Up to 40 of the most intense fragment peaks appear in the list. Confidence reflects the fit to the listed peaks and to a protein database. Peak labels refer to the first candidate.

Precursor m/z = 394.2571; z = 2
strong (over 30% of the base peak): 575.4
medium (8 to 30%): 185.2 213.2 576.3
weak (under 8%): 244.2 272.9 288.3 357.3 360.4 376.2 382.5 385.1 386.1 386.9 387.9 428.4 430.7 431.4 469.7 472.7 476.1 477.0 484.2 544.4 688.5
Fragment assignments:
* 185.2 = a2
* 213.2 = b2
* 244.2 = y2
* 357.3 = y3
* 428.4 = y4
* 575.4 = y5
* 576.3 = y5 isotope
* 688.5 = y6
Best hit: VIFAIPK (confidence 0.50) / VIFALPK (confidence 0.50)

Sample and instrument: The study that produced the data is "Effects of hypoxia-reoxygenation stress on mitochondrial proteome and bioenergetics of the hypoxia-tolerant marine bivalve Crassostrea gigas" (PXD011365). Species: Magallana gigas. Experimental condition: material: gill mitochondria; extract: phosphoprotein-enriched mitochondrial proteins. The protein sample was treated with trypsin for digestion. Fragment m/z values are accurate only to about 0.5.